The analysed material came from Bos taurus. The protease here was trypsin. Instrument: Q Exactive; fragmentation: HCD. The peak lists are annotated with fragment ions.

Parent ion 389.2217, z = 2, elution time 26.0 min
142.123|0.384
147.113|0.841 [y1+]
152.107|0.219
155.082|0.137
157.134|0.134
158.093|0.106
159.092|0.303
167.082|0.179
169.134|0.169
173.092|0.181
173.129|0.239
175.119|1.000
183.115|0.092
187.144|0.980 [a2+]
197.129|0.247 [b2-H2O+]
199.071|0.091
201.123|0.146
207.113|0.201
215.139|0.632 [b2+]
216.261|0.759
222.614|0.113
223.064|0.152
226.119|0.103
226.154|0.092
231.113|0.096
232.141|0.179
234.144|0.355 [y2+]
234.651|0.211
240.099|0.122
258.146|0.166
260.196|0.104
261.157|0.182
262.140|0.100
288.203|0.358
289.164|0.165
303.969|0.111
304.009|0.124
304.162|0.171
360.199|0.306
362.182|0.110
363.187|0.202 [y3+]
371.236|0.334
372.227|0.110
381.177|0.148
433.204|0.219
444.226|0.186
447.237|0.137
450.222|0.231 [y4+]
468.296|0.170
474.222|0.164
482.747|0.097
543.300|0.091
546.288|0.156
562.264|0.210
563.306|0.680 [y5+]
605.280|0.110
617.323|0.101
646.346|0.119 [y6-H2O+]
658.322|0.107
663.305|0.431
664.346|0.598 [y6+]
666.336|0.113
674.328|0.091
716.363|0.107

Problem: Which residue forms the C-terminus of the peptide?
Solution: Lysine (K)

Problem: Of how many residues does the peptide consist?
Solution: 7 residues in total.

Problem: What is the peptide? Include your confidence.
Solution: LTLSESK, probability 0.99

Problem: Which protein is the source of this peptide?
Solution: Ankyrin 2 (ANK2, A0AAA9T728), residues 3211 to 3217; number of other genes with the same peptide: 1.

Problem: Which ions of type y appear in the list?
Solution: y1, y2, y3, y4, y5 and y6.

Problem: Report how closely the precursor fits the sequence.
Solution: By calculation the m/z is 389.2213, which means an error of +1.1 ppm.

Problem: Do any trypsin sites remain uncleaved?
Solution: None present.